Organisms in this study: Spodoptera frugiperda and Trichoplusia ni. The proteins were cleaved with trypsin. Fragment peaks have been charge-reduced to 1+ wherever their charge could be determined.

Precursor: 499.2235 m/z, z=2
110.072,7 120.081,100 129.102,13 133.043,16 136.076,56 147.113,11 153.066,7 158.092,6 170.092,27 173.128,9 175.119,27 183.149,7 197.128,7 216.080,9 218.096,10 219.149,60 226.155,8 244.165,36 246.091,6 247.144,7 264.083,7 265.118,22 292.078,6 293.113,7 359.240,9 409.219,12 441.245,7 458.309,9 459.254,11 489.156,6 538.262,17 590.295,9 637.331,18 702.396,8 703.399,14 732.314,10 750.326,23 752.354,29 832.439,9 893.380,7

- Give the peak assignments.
  175.119 -> y1 +R, 409.219 -> y3 +YA, 538.262 -> y4 +E, 637.331 -> y5 +V, 752.354 -> y6 +D, 246.091 -> b2 +NM, 158.092 -> y1-17, 218.096 -> a2, 136.076 -> immonium Y

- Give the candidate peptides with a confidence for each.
  * NMDVEYAR | 0.99

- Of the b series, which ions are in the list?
  b2.